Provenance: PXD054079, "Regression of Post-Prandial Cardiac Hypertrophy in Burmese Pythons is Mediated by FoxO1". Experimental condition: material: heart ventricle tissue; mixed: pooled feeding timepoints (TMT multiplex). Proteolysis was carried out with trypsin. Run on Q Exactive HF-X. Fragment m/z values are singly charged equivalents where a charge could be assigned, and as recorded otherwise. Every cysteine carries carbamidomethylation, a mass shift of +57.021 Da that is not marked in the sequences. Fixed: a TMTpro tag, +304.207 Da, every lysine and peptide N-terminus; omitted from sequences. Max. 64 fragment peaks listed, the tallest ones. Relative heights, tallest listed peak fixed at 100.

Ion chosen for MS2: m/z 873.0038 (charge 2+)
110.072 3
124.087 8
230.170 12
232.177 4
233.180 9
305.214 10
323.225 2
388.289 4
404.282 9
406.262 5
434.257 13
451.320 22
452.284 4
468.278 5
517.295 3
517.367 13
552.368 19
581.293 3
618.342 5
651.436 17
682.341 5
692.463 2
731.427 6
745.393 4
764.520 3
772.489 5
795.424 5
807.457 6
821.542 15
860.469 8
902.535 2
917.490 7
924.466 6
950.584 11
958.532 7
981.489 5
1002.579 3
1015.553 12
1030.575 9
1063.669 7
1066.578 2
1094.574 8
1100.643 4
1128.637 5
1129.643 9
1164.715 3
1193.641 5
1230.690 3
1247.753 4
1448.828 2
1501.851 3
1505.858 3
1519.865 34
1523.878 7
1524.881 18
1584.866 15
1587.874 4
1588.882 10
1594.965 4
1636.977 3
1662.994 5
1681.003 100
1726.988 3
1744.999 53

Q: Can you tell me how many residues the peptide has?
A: A total of 10 residues.

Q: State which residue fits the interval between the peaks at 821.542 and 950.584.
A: They sit 129.042 apart, and that matches glutamate (E) (residue mass 129.043).

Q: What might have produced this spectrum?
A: EM(ox)TIEGIVTK, 99%

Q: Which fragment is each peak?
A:
intact tag	305.214
a1	406.262
b1	434.257
y1	451.320
b2-CH4SO	517.295
y2	552.368
b2	581.293
b3-CH4SO	618.342
y3	651.436
b3	682.341
b4-CH4SO	731.427
y4	764.520
b4	795.424
y5	821.542
b5-CH4SO	860.469
b6-CH4SO	917.490
b5	924.466
y6	950.584
b6	981.489
b7-CH4SO	1030.575
y7	1063.669
a7	1066.578
b7	1094.574
b8-CH4SO	1129.643
y8	1164.715
b8	1193.641
b9-CH4SO	1230.690
y9-CH4SO	1247.753
precursor	1744.999

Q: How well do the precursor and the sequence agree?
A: The calculated m/z is 873.0042, so the error is -0.4 ppm.